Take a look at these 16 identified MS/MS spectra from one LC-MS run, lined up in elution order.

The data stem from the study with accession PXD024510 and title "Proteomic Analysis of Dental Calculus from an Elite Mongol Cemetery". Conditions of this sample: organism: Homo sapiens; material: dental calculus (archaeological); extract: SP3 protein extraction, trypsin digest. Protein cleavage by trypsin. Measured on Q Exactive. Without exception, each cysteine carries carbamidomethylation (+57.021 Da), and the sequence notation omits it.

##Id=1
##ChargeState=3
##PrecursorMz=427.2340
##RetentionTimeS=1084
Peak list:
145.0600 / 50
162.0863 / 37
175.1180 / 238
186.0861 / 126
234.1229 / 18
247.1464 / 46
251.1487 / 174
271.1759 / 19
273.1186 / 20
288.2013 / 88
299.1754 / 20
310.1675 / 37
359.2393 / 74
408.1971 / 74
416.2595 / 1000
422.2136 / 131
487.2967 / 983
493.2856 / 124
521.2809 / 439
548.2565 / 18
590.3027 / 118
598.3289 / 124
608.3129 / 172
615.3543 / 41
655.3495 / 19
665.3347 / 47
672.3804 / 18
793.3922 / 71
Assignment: IHGGGVSGQAGALR
Estimated confidence: 0.99
Next best: none close
Bond coverage: 10 of 13 | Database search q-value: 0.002 | Neutral mass: 1278.680 Da
What each peak is: int(SG) (145.0600), y1 (175.1180), int(GQ) (186.0861), b2 (251.1487), y2-17 (271.1759), int(SGQ) (273.1186), y2 (288.2013), y3 (359.2393), y4 (416.2595), b5 (422.2136), y5 (487.2967), a6 (493.2856), b6 (521.2809), b7-18 (590.3027), y6-17 (598.3289), b7 (608.3129), y6 (615.3543), y7-17 (655.3495), b8 (665.3347), y7 (672.3804), b9 (793.3922)

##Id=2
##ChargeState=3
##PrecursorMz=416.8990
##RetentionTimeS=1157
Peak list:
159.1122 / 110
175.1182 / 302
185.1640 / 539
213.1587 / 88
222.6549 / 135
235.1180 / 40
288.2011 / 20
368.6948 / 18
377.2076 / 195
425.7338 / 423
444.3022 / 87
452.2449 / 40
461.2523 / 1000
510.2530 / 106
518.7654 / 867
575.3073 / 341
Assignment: VLDAPHGDLRR
Estimated confidence: 0.99
Next best: none close
Bond coverage: 7 of 10 | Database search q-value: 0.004 | Neutral mass: 1247.675 Da
What each peak is: y1 (175.1182), a2 (185.1640), b2 (213.1587), y3^2 (222.6549), int(PH) (235.1180), y6-17^2 (368.6948), y6^2 (377.2076), y7^2 (425.7338), y3 (444.3022), y8-18^2 (452.2449), y8^2 (461.2523), y9-17^2 (510.2530), y9^2 (518.7654), y10^2 (575.3073)

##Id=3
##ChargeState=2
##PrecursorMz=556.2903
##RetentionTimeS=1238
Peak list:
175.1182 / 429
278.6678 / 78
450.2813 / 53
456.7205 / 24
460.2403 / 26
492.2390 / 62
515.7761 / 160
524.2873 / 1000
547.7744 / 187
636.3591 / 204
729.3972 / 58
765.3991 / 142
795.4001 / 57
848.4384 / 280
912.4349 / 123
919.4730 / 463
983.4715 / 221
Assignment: KAM[Oxidation]EWFKR
Estimated confidence: 0.99
Next best: none close
Bond coverage: 6 of 7 | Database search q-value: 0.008 | Neutral mass: 1110.566 Da
What each peak is: y1 (175.1182), y3 (450.2813), y6^2 (456.7205), y7-64^2 (460.2403), y7^2 (492.2390), precursor-64^2 (524.2873), precursor-17^2 (547.7744), y4 (636.3591), y5 (765.3991), y6-64 (848.4384), y6 (912.4349), y7-64 (919.4730), y7 (983.4715)

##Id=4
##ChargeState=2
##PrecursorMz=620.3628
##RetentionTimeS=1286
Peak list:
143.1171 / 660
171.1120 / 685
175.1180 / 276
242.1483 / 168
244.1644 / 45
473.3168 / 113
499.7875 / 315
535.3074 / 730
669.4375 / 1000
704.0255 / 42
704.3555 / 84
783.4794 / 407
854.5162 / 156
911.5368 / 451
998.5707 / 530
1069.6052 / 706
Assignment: AVAAGSNPVGLKR
Estimated confidence: 0.99
Next best: none close
Bond coverage: 6 of 12 | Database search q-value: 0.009 | Neutral mass: 1238.711 Da
What each peak is: a2 (143.1171), b2 (171.1120), y1 (175.1180), b3 (242.1483), y4 (473.3168), y10^2 (499.7875), y11^2 (535.3074), y6 (669.4375), y7 (783.4794), y10 (998.5707), y11 (1069.6052)

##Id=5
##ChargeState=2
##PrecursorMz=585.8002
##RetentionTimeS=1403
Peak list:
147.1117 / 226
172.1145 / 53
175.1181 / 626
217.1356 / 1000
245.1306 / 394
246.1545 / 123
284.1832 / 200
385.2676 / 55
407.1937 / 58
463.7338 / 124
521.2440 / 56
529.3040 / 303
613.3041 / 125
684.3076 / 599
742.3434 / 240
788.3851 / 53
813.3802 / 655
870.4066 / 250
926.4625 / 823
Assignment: MILAETHEAR
Estimated confidence: 0.99
Next best: none close
Bond coverage: 6 of 9 | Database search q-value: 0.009 | Neutral mass: 1169.586 Da
What each peak is: y1 (175.1181), a2 (217.1356), b2 (245.1306), y2 (246.1545), y7^2 (407.1937), y8^2 (463.7338), y5 (613.3041), y6 (742.3434), y7 (813.3802), y8 (926.4625)

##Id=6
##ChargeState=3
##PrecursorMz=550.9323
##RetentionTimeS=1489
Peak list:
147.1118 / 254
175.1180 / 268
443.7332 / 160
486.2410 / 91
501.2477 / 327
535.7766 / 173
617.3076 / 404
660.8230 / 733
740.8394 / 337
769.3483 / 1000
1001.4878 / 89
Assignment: LGCSYVVMGHSERR
Estimated confidence: 0.99
Next best: none close
Bond coverage: 7 of 13 | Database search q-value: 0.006 | Neutral mass: 1649.775 Da
What each peak is: y1 (175.1180), y8^2 (486.2410), y9^2 (535.7766), y10^2 (617.3076), y11^2 (660.8230), y12^2 (740.8394), y13^2 (769.3483)

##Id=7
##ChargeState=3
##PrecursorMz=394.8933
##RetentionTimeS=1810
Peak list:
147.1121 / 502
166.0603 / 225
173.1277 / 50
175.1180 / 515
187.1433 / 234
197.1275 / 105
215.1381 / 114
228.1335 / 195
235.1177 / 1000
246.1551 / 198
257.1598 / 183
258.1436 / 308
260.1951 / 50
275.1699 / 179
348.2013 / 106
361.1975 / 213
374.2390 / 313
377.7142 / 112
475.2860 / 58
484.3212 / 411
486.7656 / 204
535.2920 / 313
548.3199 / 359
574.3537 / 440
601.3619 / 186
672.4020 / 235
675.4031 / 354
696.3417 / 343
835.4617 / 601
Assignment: LPHYAGGLVQK
Estimated confidence: 0.99
Next best: none close
Bond coverage: 9 of 10 | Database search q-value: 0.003 | Neutral mass: 1181.658 Da
What each peak is: y1 (147.1121), int(VQ) (228.1335), int(PH) (235.1177), y2-18 (257.1598), y2-17 (258.1436), y2 (275.1699), b3 (348.2013), y3 (374.2390), y9^2 (486.7656), y10^2 (535.2920), y6 (601.3619), y7 (672.4020), b7 (696.3417), y8 (835.4617)

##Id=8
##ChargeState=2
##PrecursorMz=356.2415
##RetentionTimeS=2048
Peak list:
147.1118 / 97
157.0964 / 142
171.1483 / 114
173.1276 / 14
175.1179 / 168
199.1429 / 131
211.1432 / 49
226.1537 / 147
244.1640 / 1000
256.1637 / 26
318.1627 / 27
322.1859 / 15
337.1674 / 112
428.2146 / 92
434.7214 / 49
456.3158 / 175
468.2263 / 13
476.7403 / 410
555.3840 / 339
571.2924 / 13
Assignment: GVVVIPK
Estimated confidence: 0.90
Next best: none close
Bond coverage: 4 of 6 | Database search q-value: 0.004 | Neutral mass: 710.468 Da
What each peak is: y1 (147.1118), b2 (157.0964), int(VV-28) (171.1483), int(VV) (199.1429), int(IP) (211.1432), y2-18 (226.1537), y2 (244.1640), b3 (256.1637), y4 (456.3158), y5 (555.3840)

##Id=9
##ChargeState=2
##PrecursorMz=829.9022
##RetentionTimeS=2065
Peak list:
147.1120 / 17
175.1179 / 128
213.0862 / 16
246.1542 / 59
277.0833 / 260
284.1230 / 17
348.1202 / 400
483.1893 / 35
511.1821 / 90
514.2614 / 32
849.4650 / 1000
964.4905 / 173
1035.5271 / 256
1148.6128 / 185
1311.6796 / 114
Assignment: M[Oxidation]EAYLADPAGAAHVAR
Estimated confidence: 0.99
Next best: none close
Bond coverage: 8 of 15 | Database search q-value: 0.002 | Neutral mass: 1657.790 Da
What each peak is: y1 (175.1179), b2-64 (213.0862), y2 (246.1542), b2 (277.0833), b3-64 (284.1230), b3 (348.1202), a4 (483.1893), b4 (511.1821), y9 (849.4650), y10 (964.4905), y11 (1035.5271), y12 (1148.6128), y13 (1311.6796)

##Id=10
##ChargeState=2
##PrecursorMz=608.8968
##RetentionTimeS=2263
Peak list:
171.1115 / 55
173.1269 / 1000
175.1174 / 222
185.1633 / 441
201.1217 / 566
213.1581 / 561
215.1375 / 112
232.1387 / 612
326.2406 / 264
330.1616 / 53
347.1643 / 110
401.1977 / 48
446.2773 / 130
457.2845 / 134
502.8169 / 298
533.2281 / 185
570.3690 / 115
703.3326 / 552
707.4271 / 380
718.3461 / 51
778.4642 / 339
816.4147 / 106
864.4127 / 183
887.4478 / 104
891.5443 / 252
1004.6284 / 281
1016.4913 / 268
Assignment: IVILAHLGRPK
Estimated confidence: 0.99
Next best: none close
Bond coverage: 6 of 10 | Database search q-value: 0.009 | Neutral mass: 1215.779 Da
What each peak is: int(LG) (171.1115), a2 (185.1633), b2 (213.1581), b3 (326.2406), y8^2 (446.2773), y4 (457.2845), y9^2 (502.8169), y5 (570.3690), y6 (707.4271), y7 (778.4642), y8 (891.5443), y9 (1004.6284)

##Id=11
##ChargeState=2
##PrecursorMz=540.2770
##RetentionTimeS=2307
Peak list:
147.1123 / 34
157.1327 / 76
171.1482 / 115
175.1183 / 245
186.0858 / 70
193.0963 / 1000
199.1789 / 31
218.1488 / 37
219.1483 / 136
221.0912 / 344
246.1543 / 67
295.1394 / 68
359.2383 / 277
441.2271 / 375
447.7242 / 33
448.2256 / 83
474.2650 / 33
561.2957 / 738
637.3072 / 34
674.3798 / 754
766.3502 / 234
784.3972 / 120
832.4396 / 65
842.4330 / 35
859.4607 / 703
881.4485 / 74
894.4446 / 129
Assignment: GYGQLSDLAR
Estimated confidence: 0.95
Next best: none close
Bond coverage: 7 of 9 | Neutral mass: 1078.539 Da
What each peak is: y1 (175.1183), int(GQ) (186.0858), a2 (193.0963), b2 (221.0912), y2 (246.1543), y3 (359.2383), y4 (474.2650), y5 (561.2957), y6 (674.3798), y8-17 (842.4330), y8 (859.4607)

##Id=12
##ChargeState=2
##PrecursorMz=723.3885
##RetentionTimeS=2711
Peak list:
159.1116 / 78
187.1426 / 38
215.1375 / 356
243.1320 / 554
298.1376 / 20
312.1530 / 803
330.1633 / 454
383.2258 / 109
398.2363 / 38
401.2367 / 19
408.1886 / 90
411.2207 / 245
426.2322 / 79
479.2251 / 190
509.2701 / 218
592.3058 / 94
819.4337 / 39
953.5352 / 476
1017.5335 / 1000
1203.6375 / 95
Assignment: IESVPTNIIAGM[Oxidation]GK
Estimated confidence: 0.99
Next best: none close
Bond coverage: 7 of 13 | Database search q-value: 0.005 | Neutral mass: 1444.762 Da
What each peak is: a2 (215.1375), b2 (243.1320), b3-18 (312.1530), b3 (330.1633), y4 (408.1886), b4-18 (411.2207), int(PTNI) (426.2322), y5 (479.2251), y10^2 (509.2701), y6 (592.3058), y8 (819.4337), y10-64 (953.5352), y10 (1017.5335), y12 (1203.6375)

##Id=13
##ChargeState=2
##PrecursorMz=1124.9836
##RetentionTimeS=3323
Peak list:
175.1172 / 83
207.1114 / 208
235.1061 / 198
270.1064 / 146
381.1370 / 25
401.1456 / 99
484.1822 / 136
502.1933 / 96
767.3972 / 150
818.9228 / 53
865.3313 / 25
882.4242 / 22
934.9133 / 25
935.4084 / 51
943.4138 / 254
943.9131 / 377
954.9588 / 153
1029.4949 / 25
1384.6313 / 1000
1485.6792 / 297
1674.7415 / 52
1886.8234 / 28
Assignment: AYEPDGMTPEEFDTYGATVR
Estimated confidence: 0.90
Next best: none close
Bond coverage: 8 of 19 | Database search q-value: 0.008 | Neutral mass: 2247.953 Da
What each peak is: y1 (175.1172), a2 (207.1114), b2 (235.1061), int(PDG) (270.1064), int(PDGM) (401.1456), int(PDGMT) (502.1933), y7 (767.3972), b8 (865.3313), y8 (882.4242), y17-17^2 (934.9133), y17-17^2 13C (935.4084), y17^2 (943.4138), y17^2 13C (943.9131), y9 (1029.4949), y12 (1384.6313), y13 (1485.6792)

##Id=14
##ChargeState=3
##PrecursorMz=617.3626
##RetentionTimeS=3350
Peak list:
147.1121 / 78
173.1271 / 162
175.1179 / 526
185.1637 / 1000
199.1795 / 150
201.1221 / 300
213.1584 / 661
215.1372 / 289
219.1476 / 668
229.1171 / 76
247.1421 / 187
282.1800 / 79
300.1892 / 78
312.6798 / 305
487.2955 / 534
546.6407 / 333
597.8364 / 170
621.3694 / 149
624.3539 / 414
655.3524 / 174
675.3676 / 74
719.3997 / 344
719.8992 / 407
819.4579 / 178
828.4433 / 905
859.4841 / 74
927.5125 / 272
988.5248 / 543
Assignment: LVSLKDGPIVGFHAIGAR
Estimated confidence: 0.99
Next best: none close
Bond coverage: 10 of 17 | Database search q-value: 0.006 | Neutral mass: 1849.066 Da
What each peak is: int(SL-28) (173.1271), y1 (175.1179), a2 (185.1637), int(SL) (201.1221), b2 (213.1584), b3-18 (282.1800), b3 (300.1892), y6^2 (312.6798), y5 (487.2955), y16^3 (546.6407), y12^2 (597.8364), y6 (624.3539), y13^2 (655.3524), y14^2 (719.3997), y14^2 13C (719.8992), y16^2 (819.4579), y8 (828.4433), y9 (927.5125)

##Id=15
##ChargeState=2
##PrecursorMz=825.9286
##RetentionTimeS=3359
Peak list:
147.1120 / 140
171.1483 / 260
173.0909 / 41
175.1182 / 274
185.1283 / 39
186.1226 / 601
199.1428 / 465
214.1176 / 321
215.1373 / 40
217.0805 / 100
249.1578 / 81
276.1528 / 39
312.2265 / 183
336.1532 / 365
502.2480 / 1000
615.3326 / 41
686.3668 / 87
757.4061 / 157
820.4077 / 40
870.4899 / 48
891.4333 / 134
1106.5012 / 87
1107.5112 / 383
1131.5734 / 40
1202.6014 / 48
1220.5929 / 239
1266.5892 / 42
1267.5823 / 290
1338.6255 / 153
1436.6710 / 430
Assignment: TAYLANM[Oxidation]LAALPEEK
Estimated confidence: 0.99
Next best: none close
Bond coverage: 11 of 14 | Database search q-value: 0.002 | Neutral mass: 1649.843 Da
What each peak is: y1 (147.1120), b2 (173.0909), y2 (276.1528), b3 (336.1532), y4 (502.2480), y5 (615.3326), y6 (686.3668), y7 (757.4061), y8 (870.4899), y10 (1131.5734), y11 (1202.6014)

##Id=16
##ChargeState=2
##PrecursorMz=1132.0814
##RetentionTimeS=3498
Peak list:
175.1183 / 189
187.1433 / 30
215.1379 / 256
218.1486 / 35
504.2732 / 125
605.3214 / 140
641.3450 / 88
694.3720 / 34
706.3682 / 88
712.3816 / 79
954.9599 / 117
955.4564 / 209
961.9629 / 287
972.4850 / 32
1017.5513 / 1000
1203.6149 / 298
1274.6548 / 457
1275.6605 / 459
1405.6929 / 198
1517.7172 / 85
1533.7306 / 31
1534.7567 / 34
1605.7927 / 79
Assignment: TLLETTAQMAADPTLTTSAQAK
Estimated confidence: 0.90
Next best: none close
Bond coverage: 9 of 21 | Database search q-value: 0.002 | Neutral mass: 2262.148 Da
What each peak is: a2 (187.1433), b2 (215.1379), y2 (218.1486), y5 (504.2732), y6 (605.3214), b6-18 (641.3450), y7 (706.3682), b7-18 (712.3816), y10 (1017.5513), y12 (1203.6149), y13 (1274.6548), y13 13C (1275.6605), y14 (1405.6929)